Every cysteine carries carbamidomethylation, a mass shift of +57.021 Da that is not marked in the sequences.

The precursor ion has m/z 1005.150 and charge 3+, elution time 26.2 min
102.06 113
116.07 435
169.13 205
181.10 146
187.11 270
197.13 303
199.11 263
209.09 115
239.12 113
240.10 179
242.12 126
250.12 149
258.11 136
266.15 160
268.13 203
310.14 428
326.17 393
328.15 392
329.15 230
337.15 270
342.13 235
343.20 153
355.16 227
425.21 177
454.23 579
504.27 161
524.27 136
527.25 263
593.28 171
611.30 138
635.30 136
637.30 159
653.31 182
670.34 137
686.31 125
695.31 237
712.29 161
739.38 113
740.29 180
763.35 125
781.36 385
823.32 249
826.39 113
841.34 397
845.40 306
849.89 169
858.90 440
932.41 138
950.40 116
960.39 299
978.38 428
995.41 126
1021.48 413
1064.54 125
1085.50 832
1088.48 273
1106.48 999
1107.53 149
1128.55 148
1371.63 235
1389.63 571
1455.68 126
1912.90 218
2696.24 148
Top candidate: SSSPEDHTHKPSVPTEPVEQPTSSATLAP
Assignment confidence: 90%
Mods: none
Formula: C128H201N35O49
Calculated mass: 3012.4312 Da
Explained intensity: 75%
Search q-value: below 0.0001
Species: Oryctolagus cuniculus
Order taken from the database: S1-H7, P11-V13, P14-E16, P17-V18, P21-L27
Assigned peaks: b10 = 1106.48, b20++ = 1085.50, int(PVEQ) = 454.23, b13 = 1389.63, b16++ = 858.90, y1 = 116.07, int(PTE-H2O) = 310.14, b9 = 978.38, b19++ = 1021.48, b8 = 841.34, int(EPV) = 326.17, int(PTE) = 328.15, int(VP) = 197.13, b9-H2O = 960.39, b10-H2O = 1088.48, y2 = 187.11, int(EQP-H2O) = 337.15, int(PT) = 199.11, b8-H2O = 823.32, b13++ = 695.31, b13-H2O = 1371.63, int(PED) = 342.13, int(EQP) = 355.16, b18 = 1912.90, int(VP-CO) = 169.13, int(PTEPVE) = 653.31, b7 = 740.29, int(PTEP) = 425.21, b11-H2O++ = 593.28, b16-H2O++ = 849.89, int(HTHK) = 504.27, a7 = 712.29, b26-H2O = 2696.24, int(PT-H2O) = 181.10, int(PSVPTE) = 611.30, int(PTEPV) = 524.27, b13-H2O++ = 686.31, a9 = 950.40, E immonium = 102.06, int(HT) = 239.12

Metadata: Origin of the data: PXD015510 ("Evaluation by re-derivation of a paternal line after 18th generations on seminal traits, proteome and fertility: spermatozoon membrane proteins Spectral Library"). The analysed material came from Oryctolagus cuniculus cuniculus. Sample details: strain: paternal line R; material: spermatozoa. The protein sample was treated with trypsin for digestion. Acquired on TripleTOF 5600.